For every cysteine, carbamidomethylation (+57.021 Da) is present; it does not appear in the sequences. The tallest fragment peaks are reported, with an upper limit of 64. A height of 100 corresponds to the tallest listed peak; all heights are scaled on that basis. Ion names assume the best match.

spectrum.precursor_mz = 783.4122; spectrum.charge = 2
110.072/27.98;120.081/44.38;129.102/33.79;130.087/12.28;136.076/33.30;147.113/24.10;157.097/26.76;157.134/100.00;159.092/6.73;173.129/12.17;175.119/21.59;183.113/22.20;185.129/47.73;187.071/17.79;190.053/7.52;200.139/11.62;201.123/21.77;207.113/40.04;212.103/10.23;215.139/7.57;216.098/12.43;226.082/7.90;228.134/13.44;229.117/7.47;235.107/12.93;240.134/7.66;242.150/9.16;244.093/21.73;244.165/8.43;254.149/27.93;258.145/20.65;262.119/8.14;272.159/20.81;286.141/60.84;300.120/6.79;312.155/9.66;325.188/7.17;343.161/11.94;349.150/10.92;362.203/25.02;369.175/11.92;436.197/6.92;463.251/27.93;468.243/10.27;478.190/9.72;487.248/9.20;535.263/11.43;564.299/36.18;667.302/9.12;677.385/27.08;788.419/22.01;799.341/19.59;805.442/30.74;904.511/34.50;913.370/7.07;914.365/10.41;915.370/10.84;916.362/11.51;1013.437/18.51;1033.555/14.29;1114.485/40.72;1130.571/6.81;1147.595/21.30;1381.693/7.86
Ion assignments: 147.11 is y1+ +K; 362.20 is y3+ +SQ; 463.25 is y4+ +T; 564.30 is y5+ +T; 677.39 is y6+ +L; 805.44 is y7+ +Q; 904.51 is y8+ +V; 1033.56 is y9+ +E; 1147.60 is y10+ +N; 1381.69 is y12+ +SF; 185.13 is b2+ +AI; 272.16 is b3+ +S; 129.10 is y1-H2O+; 130.09 is y1-NH3+; 258.15 is y2-NH3+; 788.42 is y7-NH3+; 1130.57 is y10-NH3+; 254.15 is b3-H2O+; 157.13 is a2+; 244.17 is a3+; 173.13 is int(IS-CO); 183.11 is int(IS-H2O); 200.14 is int(VQ-CO); 201.12 is int(IS); 207.11 is int(SF-CO); 215.14 is int(LT); 216.10 is int(SQ); 226.08 is int(NE-H2O); 228.13 is int(VQ); 229.12 is int(EV); 235.11 is int(SF); 242.15 is int(QL); 244.09 is int(NE); 262.12 is int(FN); 343.16 is int(NEV); 349.15 is int(SFN); 478.19 is int(SFNE); 120.08 is imm(F)
Peptide call: AISFNEVQLTTSQK [99%]
PTMs: none
Calculated monoisotopic mass: 1564.8097 Da
Mass error: +0.1 ppm
Explained intensity: 66%
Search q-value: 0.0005
Precursor neutral mass: 1564.810 Da
Stretches of unproven order: A1-I2, S12-Q13

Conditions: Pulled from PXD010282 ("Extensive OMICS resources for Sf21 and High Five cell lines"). The study covers Spodoptera frugiperda and Trichoplusia ni. Experimental condition: strain: Sf21; material: cells; extract: tryptic peptides, high pH reversed-phase prefractionated; method: MaxQuant Andromeda peak list, HCD FTMS. Peptides were produced with trypsin as the protease. Charge deconvolution was applied to those fragments whose charge was readable.